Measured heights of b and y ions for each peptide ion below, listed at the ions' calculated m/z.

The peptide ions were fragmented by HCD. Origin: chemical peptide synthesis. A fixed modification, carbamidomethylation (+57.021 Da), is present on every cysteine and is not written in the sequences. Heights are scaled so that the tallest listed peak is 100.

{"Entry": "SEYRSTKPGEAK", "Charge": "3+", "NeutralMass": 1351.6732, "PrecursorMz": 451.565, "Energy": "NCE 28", "mz_values": [147.113,217.082,218.150,251.137,315.184,347.193,404.214,426.714,475.241,487.275,501.267,536.246,568.273,568.807,603.791,623.278,629.362,633.328,724.326,817.441,852.421], "intensity_values": [12,27,41,62,3,2,11,8,6,3,100,5,24,54,11,4,2,10,26,1,25], "annotation": ["y(1)","b(2)","y(2)","y(5)^2+","y(6)^2+","y(3)","y(4)","b(7)^2+","b(8)^2+","y(9)^2+","y(5)","b(4)","b(10)^2+","y(10)^2+","b(11)^2+","b(5)","y(6)","y(11)^2+","b(6)","y(8)","b(7)"]}

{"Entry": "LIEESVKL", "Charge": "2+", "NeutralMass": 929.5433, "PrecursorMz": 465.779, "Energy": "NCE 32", "mz_values": [132.102,227.175,260.197,356.218,359.265,409.237,446.297,575.340,704.383,817.467], "intensity_values": [17,28,66,4,10,3,19,19,100,29], "annotation": ["y(1)","b(2)","y(2)","b(3)","y(3)","y(7)^2+","y(4)","y(5)","y(6)","y(7)"]}

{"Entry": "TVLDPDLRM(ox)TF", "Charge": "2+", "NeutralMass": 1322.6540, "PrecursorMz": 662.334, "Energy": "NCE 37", "mz_values": [166.086,201.123,267.134,314.207,429.234,448.221,570.270,683.354,798.381,895.434,1010.461,1123.545], "intensity_values": [5,100,3,5,2,21,6,50,13,65,11,11], "annotation": ["y(1)","b(2)","y(2)","b(3)","b(4)","y(7)^2+","y(4)","y(5)","y(6)","y(7)","y(8)","y(9)"]}

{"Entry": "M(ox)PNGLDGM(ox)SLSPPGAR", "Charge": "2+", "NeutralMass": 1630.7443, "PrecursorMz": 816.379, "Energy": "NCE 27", "mz_values": [175.119,245.095,246.156,303.178,359.138,400.230,416.160,497.283,529.244,584.315,637.314,644.271,694.335,697.399,701.292,742.862,848.328,931.467,988.488,1048.444,1103.515,1135.476,1216.599,1273.620,1387.663,1484.716], "intensity_values": [6,10,2,2,6,11,5,100,9,38,2,7,6,9,1,14,2,4,20,2,26,9,5,19,7,2], "annotation": ["y(1)","b(2)","y(2)","y(3)","b(3)","y(4)","b(4)","y(5)","b(5)","y(6)","y(13)^2+","b(6)","y(14)^2+","y(7)","b(7)","y(15)^2+","b(8)","y(9)","y(10)","b(10)","y(11)","b(11)","y(12)","y(13)","y(14)","y(15)"]}

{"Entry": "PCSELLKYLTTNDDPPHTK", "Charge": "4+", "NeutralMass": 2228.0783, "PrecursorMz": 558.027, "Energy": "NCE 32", "mz_values": [147.113,241.640,248.160,258.091,290.166,345.123,385.219,474.165,482.272,496.250,552.792,579.325,587.249,603.315,653.839,694.352,700.333,701.336,710.861,711.349,765.383,768.374,809.379,825.888,828.428,923.422,991.492,1104.576,1205.623], "intensity_values": [8,2,6,14,52,5,10,13,31,8,8,100,22,5,4,5,25,8,3,4,2,8,5,6,8,3,6,3,2], "annotation": ["y(1)","y(4)^2+","y(2)","b(2)","y(5)^2+","b(3)","y(3)","b(4)","y(4)","b(8)^2+","b(9)^2+","y(5)","b(5)","b(10)^2+","b(11)^2+","y(6)","b(6)","y(12)^2+","b(12)^2+","y(18)^3+","y(13)^2+","b(13)^2+","y(7)","b(14)^2+","b(7)","y(8)","b(8)","b(9)","b(10)"]}

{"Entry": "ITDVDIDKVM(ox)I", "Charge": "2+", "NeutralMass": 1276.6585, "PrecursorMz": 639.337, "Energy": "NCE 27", "mz_values": [132.102,215.139,279.137,330.166,429.234,474.757,506.301,544.261,573.789,582.794,621.328,657.345,734.412,849.439,948.507,1063.534,1146.571,1164.582], "intensity_values": [7,56,22,48,19,4,7,22,22,7,41,7,30,96,30,100,11,41], "annotation": ["y(1)","b(2)","y(2)","b(3)","b(4)","y(8)^2+","y(4)","b(5)","b(10)^2+","y(10)^2+","y(5)","b(6)","y(6)","y(7)","y(8)","y(9)","b(10)","y(10)"]}

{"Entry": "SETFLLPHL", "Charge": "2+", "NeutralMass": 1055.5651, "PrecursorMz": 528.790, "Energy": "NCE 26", "mz_values": [132.102,217.082,269.161,318.130,366.214,370.229,420.753,465.198,479.298,592.382,739.450,840.498], "intensity_values": [14,69,29,33,100,7,13,8,53,62,48,85], "annotation": ["y(1)","b(2)","y(2)","b(3)","y(3)","y(6)^2+","y(7)^2+","b(4)","y(4)","y(5)","y(6)","y(7)"]}

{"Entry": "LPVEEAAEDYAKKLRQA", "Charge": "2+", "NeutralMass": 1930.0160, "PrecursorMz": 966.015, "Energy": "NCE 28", "mz_values": [211.144,218.114,310.213,374.215,439.255,487.299,568.298,611.333,615.394,639.335,646.852,682.370,710.372,743.489,746.891,811.413,814.526,839.415,857.462,860.947,909.473,921.491,954.441,977.589,1092.616,1117.505,1188.542,1221.659,1292.696,1316.637,1363.733,1444.732,1492.775,1557.816,1621.818,1720.886], "intensity_values": [30,3,14,24,22,28,28,11,38,25,4,13,15,23,10,28,16,14,17,18,100,18,28,51,30,5,4,29,40,6,30,5,16,3,9,6], "annotation": ["b(2)","y(2)","b(3)","y(3)","b(4)","y(4)","b(5)","y(10)^2+","y(5)","b(6)","y(11)^2+","y(12)^2+","b(7)","y(6)","y(13)^2+","y(14)^2+","y(7)","b(8)","b(15)^2+","y(15)^2+","y(16)^2+","b(16)^2+","b(9)","y(8)","y(9)","b(10)","b(11)","y(10)","y(11)","b(12)","y(12)","b(13)","y(13)","b(14)","y(14)","y(15)"]}

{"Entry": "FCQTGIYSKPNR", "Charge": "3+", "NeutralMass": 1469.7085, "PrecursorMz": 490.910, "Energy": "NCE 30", "mz_values": [175.119,193.611,257.658,289.162,301.174,308.106,382.706,386.215,436.165,439.248,467.759,514.310,518.283,582.312,594.234,601.342,662.327,707.318,764.405,877.489,934.510,1035.558], "intensity_values": [16,2,2,5,5,36,27,100,2,8,23,24,52,36,7,69,51,2,86,9,33,19], "annotation": ["y(1)","y(3)^2+","y(4)^2+","y(2)","y(5)^2+","b(2)","y(6)^2+","y(3)","b(3)","y(7)^2+","y(8)^2+","y(4)","y(9)^2+","y(10)^2+","b(5)","y(5)","y(11)^2+","b(6)","y(6)","y(7)","y(8)","y(9)"]}

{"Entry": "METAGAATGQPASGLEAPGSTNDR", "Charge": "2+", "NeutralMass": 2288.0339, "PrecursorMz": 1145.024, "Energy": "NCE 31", "mz_values": [175.119,261.090,362.138,404.189,490.197,505.237,561.234,592.269,632.271,649.290,686.329,733.319,746.343,790.340,817.380,918.399,946.422,1015.451,1059.506,1116.528,1203.560,1274.597,1371.650,1499.708,1556.730,1657.778,1728.815,1799.852,1856.873], "intensity_values": [8,6,5,2,2,3,7,1,5,4,5,4,57,1,26,6,12,1,4,13,14,4,100,4,22,17,12,2,4], "annotation": ["y(1)","b(2)","b(3)","y(3)","b(5)","y(4)","b(6)","y(5)","b(7)","y(6)","y(14)^2+","b(8)","y(7)","b(9)","y(8)","b(10)","y(9)","b(11)","y(10)","y(11)","y(12)","y(13)","y(14)","y(15)","y(16)","y(17)","y(18)","y(19)","y(20)"]}

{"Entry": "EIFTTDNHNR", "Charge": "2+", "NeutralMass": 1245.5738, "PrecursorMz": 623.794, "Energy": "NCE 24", "mz_values": [175.119,243.134,289.162,378.673,390.202,426.221,429.197,491.250,502.731,540.264,559.273,655.291,707.325,756.338,821.368,857.386,958.427,1004.454,1072.469], "intensity_values": [4,31,9,4,8,5,18,4,100,14,10,19,1,29,1,40,3,45,1], "annotation": ["y(1)","b(2)","y(2)","y(6)^2+","b(3)","y(3)","y(7)^2+","b(4)","y(8)^2+","y(4)","y(9)^2+","y(5)","b(6)","y(6)","b(7)","y(7)","b(8)","y(8)","b(9)"]}